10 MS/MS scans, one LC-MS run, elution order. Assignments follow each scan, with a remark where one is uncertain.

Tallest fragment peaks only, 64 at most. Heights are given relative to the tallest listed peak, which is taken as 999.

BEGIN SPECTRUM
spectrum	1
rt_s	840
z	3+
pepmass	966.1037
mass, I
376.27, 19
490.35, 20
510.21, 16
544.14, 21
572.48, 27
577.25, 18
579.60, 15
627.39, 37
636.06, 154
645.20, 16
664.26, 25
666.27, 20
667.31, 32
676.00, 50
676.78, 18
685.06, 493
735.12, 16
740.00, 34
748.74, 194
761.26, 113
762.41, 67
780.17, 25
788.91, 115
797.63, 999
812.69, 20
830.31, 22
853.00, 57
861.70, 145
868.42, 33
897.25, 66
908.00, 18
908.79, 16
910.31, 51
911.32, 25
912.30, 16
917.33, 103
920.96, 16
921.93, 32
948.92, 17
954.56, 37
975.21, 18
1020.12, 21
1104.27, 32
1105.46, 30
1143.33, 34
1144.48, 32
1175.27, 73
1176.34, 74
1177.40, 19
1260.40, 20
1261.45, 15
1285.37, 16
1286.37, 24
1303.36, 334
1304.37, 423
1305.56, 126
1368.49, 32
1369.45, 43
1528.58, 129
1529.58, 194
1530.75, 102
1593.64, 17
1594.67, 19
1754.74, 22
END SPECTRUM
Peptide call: [TMT6plex]-DGGGENTDEAQPQPQSQS[Phospho]PSSNK[TMT6plex]
Confidence: 0.98
Elemental formula: C108[13C]8H185N32[15N]2O50P; Theoretical neutral mass: 2895.2925 Da; Error: -1.1 ppm; Explained intensity: 61%; Precursor neutral mass: 2895.289 Da
Fragment assignments: 636.06: y9²⁺ or y10-H3PO4²⁺, 645.20: b5, 664.26: y4, 685.06: y10²⁺, 748.74: y11²⁺, 761.26: y5, 762.41: y5 13C, 797.63: y12²⁺, 830.31: y6-H3PO4, 861.70: y13²⁺, 868.42: b15-H2O²⁺, 897.25: y14²⁺, 910.31: y6-H2O, 1104.27: b9, 1143.33: y8, 1175.27: b10, 1286.37: b11-NH3, 1303.36: b11, 1368.49: y10, 1528.58: b13, 1593.64: y12, 1594.67: y12 13C

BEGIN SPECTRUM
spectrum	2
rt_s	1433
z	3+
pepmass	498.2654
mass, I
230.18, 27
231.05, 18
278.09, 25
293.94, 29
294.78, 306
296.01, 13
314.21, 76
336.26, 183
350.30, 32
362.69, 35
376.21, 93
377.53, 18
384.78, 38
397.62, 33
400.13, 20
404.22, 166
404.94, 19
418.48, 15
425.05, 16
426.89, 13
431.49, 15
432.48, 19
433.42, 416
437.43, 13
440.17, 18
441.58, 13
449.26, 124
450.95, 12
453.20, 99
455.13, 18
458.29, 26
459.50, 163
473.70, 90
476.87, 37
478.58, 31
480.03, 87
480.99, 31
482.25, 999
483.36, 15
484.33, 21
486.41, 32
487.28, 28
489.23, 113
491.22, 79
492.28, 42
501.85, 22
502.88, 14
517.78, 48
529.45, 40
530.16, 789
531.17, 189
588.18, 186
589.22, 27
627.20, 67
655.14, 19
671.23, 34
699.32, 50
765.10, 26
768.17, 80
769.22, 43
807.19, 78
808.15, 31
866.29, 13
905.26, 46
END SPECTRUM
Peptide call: [TMT6plex]-TQAPPT[Phospho]PDK[TMT6plex]
Confidence: 0.99
Elemental formula: C57[13C]8H108N13[15N]2O22P; Theoretical neutral mass: 1491.7740 Da; Error: +0.2 ppm; Explained intensity: 72%; Precursor neutral mass: 1491.774 Da
Fragment assignments: 294.78: y3²⁺, 314.21: b4²⁺, 336.26: y4-H3PO4²⁺, 362.69: b5²⁺, 376.21: y1, 384.78: y5-H3PO4²⁺, 404.22: b6-H3PO4²⁺, 433.42: y5²⁺ or y6-H3PO4²⁺, 453.20: b6²⁺, 473.70: y6-NH3²⁺ or y6-H2O²⁺, 482.25: y6²⁺, 491.22: y2, 517.78: y7²⁺, 530.16: b3, 531.17: b3 13C, 588.18: y3, 589.22: y3 13C, 627.20: b4, 671.23: y4-H3PO4, 866.29: y5, 905.26: b6

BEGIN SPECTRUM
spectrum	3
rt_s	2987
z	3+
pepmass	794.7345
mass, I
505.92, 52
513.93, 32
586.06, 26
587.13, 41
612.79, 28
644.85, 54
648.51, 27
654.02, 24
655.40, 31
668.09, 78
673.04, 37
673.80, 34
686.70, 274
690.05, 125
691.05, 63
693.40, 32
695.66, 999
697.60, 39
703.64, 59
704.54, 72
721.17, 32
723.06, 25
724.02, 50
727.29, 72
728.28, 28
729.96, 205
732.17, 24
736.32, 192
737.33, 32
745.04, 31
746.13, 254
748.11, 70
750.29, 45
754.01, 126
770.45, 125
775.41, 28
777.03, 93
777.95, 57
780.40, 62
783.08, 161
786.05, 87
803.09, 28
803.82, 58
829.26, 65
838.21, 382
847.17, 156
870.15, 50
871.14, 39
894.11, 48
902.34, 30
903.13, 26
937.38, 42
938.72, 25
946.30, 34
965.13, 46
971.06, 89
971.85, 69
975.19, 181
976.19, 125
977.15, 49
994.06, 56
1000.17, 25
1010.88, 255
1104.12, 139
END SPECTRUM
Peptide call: [TMT6plex]-K[TMT6plex]PASVS[Phospho]PTTPTSPTEGEAS
Confidence: 0.85
Lower-ranked matches: [TMT6plex]-K[TMT6plex]PAS[Phospho]VSPTTPTSPTEGEAS (confidence 0.10)
The peaks do not settle the modification site.
Elemental formula: C93[13C]8H167N22[15N]2O39P; Theoretical neutral mass: 2381.1769 Da; Error: +2.0 ppm; Explained intensity: 43%; Precursor neutral mass: 2381.182 Da
Fragment assignments (best match): 587.13: b1, 655.40: b9-H3PO4²⁺, 690.05: y7, 691.05: y7 13C, 695.66: b9-H2O²⁺ or b9-NH3²⁺, 727.29: a3, 777.03: y8, 777.95: y8 13C, 838.21: b12-H2O²⁺ or b12-NH3²⁺, 847.17: b12²⁺, 975.19: y10, 976.19: y10 13C, 1010.88: b15²⁺

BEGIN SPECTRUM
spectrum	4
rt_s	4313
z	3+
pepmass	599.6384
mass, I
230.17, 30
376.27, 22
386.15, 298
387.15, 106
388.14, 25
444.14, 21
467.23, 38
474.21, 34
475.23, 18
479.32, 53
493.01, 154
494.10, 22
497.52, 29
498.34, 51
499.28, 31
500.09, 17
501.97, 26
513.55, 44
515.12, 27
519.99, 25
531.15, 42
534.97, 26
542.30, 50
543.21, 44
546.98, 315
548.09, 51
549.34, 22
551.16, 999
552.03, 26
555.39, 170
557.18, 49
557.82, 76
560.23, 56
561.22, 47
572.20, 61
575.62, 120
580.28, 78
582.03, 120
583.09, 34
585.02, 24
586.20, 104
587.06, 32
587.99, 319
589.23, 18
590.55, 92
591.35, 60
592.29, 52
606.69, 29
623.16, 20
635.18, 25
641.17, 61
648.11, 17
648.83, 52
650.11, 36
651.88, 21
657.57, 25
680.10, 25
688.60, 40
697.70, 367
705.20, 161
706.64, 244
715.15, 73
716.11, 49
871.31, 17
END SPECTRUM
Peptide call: [TMT6plex]-TISSSPS[Phospho]IESLPGGR
Confidence: 0.85
Lower-ranked matches: [TMT6plex]-TISSS[Phospho]PSIESLPGGR (confidence 0.05)
The peaks do not settle the modification site.
Elemental formula: C70[13C]4H127N19[15N]O29P; Theoretical neutral mass: 1795.8920 Da; Error: +0.8 ppm; Explained intensity: 37%; Precursor neutral mass: 1795.893 Da
Fragment assignments (best match): 386.15: y4, 387.15: y4 13C, 444.14: b2, 493.01: b8-H3PO4²⁺, 531.15: b3, 546.98: y10²⁺, 586.20: y6, 587.06: y6 13C, 590.55: y11²⁺, 697.70: b11-H2O²⁺, 705.20: b5, 706.64: b11²⁺, 715.15: y7, 871.31: b7-H3PO4

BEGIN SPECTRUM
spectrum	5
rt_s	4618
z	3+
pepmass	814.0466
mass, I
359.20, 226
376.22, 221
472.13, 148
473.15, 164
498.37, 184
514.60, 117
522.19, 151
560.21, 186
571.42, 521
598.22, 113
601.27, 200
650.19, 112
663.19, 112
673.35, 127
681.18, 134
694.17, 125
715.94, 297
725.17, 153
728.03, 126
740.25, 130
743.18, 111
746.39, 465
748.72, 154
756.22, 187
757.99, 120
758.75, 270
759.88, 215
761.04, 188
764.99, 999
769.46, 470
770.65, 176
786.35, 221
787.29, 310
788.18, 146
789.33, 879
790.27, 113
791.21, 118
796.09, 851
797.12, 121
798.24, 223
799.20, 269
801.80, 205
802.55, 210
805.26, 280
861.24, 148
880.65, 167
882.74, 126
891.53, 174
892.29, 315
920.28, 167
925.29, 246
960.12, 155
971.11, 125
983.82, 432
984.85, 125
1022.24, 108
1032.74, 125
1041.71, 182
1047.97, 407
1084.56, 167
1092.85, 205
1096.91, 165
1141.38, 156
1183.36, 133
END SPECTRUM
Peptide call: [TMT6plex]-EAPAGGSGDGLSS[Phospho]PSPLEYSPR
Confidence: 0.55
Lower-ranked matches: [TMT6plex]-EAPAGGSGDGLSSPS[Phospho]PLEYSPR (confidence 0.30); another sequence or form (confidence 0.15)
The peaks do not settle the modification site.
Precursor neutral mass: 2439.118 Da
Fragment assignments (best match): 359.20: y3 or b1, 522.19: y4, 571.42: b11²⁺, 598.22: b4, 650.19: y11²⁺, 746.39: y6-H2O or b14²⁺, 861.24: y7, 960.12: b18²⁺, 1041.71: y21²⁺ or b19²⁺, 1084.56: b21-H3PO4²⁺

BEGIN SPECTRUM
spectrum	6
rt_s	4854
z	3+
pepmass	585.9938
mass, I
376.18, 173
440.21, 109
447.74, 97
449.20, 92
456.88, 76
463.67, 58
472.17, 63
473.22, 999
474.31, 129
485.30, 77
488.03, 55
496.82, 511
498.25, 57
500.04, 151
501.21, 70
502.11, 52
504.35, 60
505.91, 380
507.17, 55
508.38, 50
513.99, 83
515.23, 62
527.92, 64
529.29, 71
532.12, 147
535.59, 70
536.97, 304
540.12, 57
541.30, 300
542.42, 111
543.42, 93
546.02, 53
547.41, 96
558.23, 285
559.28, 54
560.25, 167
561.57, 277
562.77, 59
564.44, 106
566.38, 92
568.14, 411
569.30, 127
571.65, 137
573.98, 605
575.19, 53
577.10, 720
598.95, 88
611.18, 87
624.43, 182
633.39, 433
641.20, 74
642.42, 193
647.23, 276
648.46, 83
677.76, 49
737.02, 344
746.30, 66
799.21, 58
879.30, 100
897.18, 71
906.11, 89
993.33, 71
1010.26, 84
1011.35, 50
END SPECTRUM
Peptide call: [TMT6plex]-ALSGS[Phospho]ATLVSSPK[TMT6plex]
Confidence: 0.80
Lower-ranked matches: [TMT6plex]-ALSGSAT[Phospho]LVSSPK[TMT6plex] (confidence 0.15)
The peaks do not settle the modification site.
Precursor neutral mass: 1754.960 Da
Fragment assignments (best match): 376.18: y1, 440.21: b7-H2O²⁺, 449.20: b7²⁺, 456.88: b8-H3PO4²⁺, 473.22: y2, 474.31: y2 13C, 496.82: b8-H2O²⁺, 505.91: b8²⁺, 558.23: b4, 559.28: b4 13C, 560.25: y3, 598.95: b10²⁺, 633.39: b11-H2O²⁺, 642.42: b11²⁺, 647.23: y4, 746.30: y5, 879.30: b7-H2O

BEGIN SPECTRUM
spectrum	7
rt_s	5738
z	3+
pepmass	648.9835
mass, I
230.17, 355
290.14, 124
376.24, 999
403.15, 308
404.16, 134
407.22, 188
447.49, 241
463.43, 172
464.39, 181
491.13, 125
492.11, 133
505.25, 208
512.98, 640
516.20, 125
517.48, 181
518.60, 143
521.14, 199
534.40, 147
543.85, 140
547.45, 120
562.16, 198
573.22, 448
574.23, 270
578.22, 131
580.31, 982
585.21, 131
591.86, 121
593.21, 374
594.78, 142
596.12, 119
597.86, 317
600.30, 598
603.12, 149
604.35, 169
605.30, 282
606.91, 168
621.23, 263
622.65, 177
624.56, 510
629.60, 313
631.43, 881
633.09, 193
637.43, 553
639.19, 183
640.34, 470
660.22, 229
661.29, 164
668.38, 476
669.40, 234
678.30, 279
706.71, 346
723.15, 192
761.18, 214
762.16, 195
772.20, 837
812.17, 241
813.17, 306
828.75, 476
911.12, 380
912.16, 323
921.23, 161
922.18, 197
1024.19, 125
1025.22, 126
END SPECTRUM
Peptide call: [TMT6plex]-QVS[Phospho]ASELC[Carbamidomethyl]TSGILDR
Confidence: 0.85
Lower-ranked matches: [TMT6plex]-QVSAS[Phospho]ELC[Carbamidomethyl]TSGILDR (confidence 0.15)
The peaks do not settle the modification site.
Elemental formula: C74[13C]4H135N21[15N]O31PS; Theoretical neutral mass: 1943.9226 Da; Error: +3.1 ppm; Explained intensity: 23%; Precursor neutral mass: 1943.929 Da
Fragment assignments (best match): 290.14: y2, 403.15: y3, 512.98: b7²⁺, 516.20: y4, 543.85: b8-H3PO4²⁺, 573.22: y5, 593.21: b8²⁺, 596.12: a3, 660.22: y6, 761.18: y7, 772.20: b12²⁺, 828.75: b13²⁺, 921.23: y8

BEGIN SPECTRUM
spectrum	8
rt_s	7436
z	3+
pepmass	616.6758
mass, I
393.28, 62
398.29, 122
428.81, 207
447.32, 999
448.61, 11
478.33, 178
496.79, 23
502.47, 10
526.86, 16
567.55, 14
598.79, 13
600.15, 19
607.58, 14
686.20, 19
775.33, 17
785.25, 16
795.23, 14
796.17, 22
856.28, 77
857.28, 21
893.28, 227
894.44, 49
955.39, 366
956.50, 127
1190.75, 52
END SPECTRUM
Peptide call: [TMT6plex]-EVPMVAVPPVGS[Phospho]K[TMT6plex]
Confidence: 0.99
Elemental formula: C75[13C]8H141N16[15N]2O24PS; Theoretical neutral mass: 1847.0034 Da; Error: +1.2 ppm; Explained intensity: 93%; Precursor neutral mass: 1847.006 Da
Fragment assignments: 393.28: b5²⁺, 398.29: y6-H3PO4²⁺, 428.81: b6²⁺, 447.32: y6²⁺, 478.33: b7²⁺, 496.79: y7²⁺, 600.15: y3, 686.20: b4, 785.25: b5, 795.23: y6-H3PO4, 796.17: y5, 856.28: b6, 857.28: b6 13C, 893.28: y6, 955.39: b7, 956.50: b7 13C

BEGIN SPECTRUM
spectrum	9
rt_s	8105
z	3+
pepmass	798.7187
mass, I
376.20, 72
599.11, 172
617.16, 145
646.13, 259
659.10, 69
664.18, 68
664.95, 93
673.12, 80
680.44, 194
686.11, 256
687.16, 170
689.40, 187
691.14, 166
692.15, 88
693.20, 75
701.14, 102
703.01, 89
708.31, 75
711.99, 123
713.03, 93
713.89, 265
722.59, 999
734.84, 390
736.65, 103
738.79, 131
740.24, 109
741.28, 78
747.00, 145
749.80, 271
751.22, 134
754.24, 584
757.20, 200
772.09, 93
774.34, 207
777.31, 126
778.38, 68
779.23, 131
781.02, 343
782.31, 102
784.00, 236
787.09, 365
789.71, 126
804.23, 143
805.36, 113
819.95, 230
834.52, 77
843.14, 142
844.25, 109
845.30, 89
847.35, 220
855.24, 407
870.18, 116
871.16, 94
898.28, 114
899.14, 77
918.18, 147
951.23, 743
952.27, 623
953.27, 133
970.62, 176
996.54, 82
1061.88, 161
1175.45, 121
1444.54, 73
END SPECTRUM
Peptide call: [TMT6plex]-ATC[Carbamidomethyl]ELFPNQSFLASGSS[Phospho]IR
Confidence: 0.65
Lower-ranked matches: [TMT6plex]-ATC[Carbamidomethyl]ELFPNQSFLASGS[Phospho]SIR (confidence 0.30)
The peaks do not settle the modification site.
Precursor neutral mass: 2393.134 Da
Fragment assignments (best match): 599.11: y5, 617.16: y11²⁺, 646.13: b9²⁺, 659.10: y7-H3PO4, 686.11: y6, 689.40: b10²⁺, 691.14: b4, 692.15: b4 13C, 722.59: y13²⁺, 754.24: b11-H2O²⁺, 757.20: y7, 804.23: b5, 855.24: b13²⁺, 870.18: y8, 898.28: b14²⁺, 951.23: b6, 970.62: b16²⁺, 1061.88: b18-H3PO4²⁺

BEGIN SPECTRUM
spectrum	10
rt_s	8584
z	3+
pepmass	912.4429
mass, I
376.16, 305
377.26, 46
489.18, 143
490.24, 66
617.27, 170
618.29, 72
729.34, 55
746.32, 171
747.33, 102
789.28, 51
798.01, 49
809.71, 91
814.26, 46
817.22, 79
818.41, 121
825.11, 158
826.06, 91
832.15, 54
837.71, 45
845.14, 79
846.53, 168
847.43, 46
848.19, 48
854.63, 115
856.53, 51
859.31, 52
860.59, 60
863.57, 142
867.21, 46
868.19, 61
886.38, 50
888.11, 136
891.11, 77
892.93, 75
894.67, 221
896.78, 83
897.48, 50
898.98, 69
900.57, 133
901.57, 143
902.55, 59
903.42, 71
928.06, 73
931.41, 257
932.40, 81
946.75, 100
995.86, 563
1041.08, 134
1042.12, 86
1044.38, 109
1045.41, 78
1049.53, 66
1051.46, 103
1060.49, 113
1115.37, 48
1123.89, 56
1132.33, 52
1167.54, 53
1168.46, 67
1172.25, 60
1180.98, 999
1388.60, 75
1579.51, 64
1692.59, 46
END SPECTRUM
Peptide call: [TMT6plex]-S[Phospho]AEDLTDGSYDDILNAEQLK[TMT6plex]
Confidence: 0.55
Lower-ranked matches: [TMT6plex]-SAEDLTDGSY[Phospho]DDILNAEQLK[TMT6plex] (confidence 0.15); [TMT6plex]-SAEDLTDGS[Phospho]YDDILNAEQLK[TMT6plex] (confidence 0.10); [TMT6plex]-SAEDLT[Phospho]DGSYDDILNAEQLK[TMT6plex] (confidence 0.05)
The peaks do not settle the modification site.
Precursor neutral mass: 2734.307 Da
Fragment assignments (best match): 376.16: y1, 377.26: y1 13C, 489.18: y2, 617.27: y3, 618.29: y3 13C, 729.34: y4-NH3, 746.32: y4, 747.33: y4 13C, 817.22: y5, 825.11: b5, 826.06: b5 13C, 846.53: b13²⁺, 896.78: y14-NH3²⁺ or y14-H2O²⁺, 931.41: y6, 932.40: y6 13C, 946.75: b16-H3PO4²⁺ or y15-H2O²⁺, 995.86: b16²⁺, 1044.38: y7, 1045.41: y7 13C, 1123.89: b18²⁺, 1180.98: b19²⁺

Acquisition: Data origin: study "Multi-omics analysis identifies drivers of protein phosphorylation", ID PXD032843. This one is from Mus musculus. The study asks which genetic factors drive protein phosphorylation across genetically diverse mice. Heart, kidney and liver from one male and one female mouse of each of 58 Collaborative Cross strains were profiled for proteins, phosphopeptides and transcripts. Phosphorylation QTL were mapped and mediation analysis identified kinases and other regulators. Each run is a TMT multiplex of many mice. Experimental condition: strain: Collaborative Cross strains (mixed in multiplex); material: liver; treatment: fasted 6 hours; extract: Fe-NTA phosphopeptide enrichment; multiplexed samples: male and female mice of 58 Collaborative Cross strains plus pooled reference. The protease used was trypsin. The fragments were produced by CID. Fragment masses are of low resolution, good to about 0.5 m/z.